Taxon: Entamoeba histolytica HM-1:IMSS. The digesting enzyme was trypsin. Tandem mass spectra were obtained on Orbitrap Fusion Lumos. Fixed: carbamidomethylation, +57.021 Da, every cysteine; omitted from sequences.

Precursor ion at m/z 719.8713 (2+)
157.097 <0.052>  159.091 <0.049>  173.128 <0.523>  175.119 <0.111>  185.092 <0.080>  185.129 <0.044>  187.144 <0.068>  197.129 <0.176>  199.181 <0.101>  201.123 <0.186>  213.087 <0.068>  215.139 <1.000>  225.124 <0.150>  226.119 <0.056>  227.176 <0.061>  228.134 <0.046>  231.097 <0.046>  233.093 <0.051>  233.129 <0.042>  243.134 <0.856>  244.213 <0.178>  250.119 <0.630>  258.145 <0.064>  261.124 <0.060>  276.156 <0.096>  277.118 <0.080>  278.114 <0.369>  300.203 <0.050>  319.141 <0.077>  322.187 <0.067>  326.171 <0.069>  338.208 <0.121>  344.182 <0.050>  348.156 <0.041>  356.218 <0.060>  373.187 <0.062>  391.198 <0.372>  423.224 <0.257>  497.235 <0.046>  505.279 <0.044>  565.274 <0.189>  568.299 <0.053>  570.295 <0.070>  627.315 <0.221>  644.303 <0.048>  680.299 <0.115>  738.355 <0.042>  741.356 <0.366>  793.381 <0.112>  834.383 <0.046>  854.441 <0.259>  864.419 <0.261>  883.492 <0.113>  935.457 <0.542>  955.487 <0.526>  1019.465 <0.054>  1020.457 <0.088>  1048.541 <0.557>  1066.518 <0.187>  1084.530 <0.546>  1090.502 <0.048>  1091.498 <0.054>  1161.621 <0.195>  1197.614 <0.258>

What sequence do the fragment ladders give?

Since the precursor at m/z 719.8713 has charge 2+, its neutral mass is 1437.728 Da.

y ions, from the C-terminus, starting at water plus a proton (19.018):
y1 175.119: +156.101 = R
y2 322.187: +147.068 = F
y4 565.274: +243.087 = perhaps D + Q, or E + N, or G + W (order unknown)
y5 680.299: +115.025 = D
y6 793.381: +113.082 = L/I
y7 864.419: +71.038 = A
y8 935.457: +71.038 = A
y9 1048.541: +113.084 = L/I
y10 1161.621: +113.080 = L/I
Step from the final y ion to the whole peptide (MH+): 277.11 = perhaps N + Y (order unknown)

b ions read from the N-terminal end; the starting point is a proton (1.007):
b2 278.114: +277.107 = perhaps N + Y (order unknown)
b3 391.198: +113.084 = L/I

Partial sequence: {277.107}LLAALD{243.087}FR. Each L may be isoleucine.

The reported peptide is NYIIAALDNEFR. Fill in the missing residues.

- NY: calculated 277.106, observed 277.107
- NE: calculated 243.086, observed 243.087
Peptide mass: 1437.725 Da (calculated).

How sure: 0.99
Ion assignments: 175.119: y(1) +R; 322.187: y(2) +F; 565.274: y(4) +NE; 680.299: y(5) +D; 793.381: y(6) +L; 864.419: y(7) +A; 935.457: y(8) +A; 1048.541: y(9) +I; 1161.621: y(10) +I; 278.114: b(2) +NY; 391.198: b(3) +I; 373.187: b(3)-H2O; 250.119: a(2)